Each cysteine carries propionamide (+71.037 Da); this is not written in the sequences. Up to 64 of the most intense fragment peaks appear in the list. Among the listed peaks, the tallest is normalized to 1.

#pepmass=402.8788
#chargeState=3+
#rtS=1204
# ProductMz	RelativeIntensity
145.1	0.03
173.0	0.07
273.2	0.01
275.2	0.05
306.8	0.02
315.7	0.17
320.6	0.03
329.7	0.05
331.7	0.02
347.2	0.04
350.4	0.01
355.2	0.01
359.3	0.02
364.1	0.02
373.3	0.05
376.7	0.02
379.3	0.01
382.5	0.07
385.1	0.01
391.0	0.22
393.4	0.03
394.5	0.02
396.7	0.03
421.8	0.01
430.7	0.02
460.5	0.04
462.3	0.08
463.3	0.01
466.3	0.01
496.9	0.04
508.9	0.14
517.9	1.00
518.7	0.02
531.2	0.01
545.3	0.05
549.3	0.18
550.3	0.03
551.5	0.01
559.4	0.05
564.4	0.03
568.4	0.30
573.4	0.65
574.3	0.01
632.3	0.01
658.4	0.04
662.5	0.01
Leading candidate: ATDKELSDSIK
Estimated probability: 99%
Modifications: none
Calculated monoisotopic mass: 1205.6139 Da
Precursor mass error: +0.5 ppm
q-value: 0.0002
Precursor neutral mass: 1205.615 Da
Order not shown by the fragments: K4-E5, S9-K11
What each peak is: 145.1 = a2; 173.0 = b2; 275.2 = y5(2+); 329.7 = b6(2+); 331.7 = y6(2+); 347.2 = y3; 460.5 = y8(2+); 462.3 = y4; 463.3 = y4+i; 508.9 = y9-H2O(2+); 517.9 = y9(2+); 545.3 = b5; 549.3 = y5; 550.3 = y5+i; 568.4 = y10(2+); 658.4 = b6

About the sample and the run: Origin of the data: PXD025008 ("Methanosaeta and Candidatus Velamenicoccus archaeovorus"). Sample details: run type: fraction series; organism: Methanosaeta and Candidatus Velamenicoccus archaeovorus (enrichment culture); material: cells; medium: methanogenic medium with limonene as carbon source; extract: 10 000 S pellet (10kS cells); fraction: gel slice 04. Digestion: trypsin. Acquisition: CID on LTQ Orbitrap Velos. Fragment masses are of low resolution, good to about 0.5 m/z.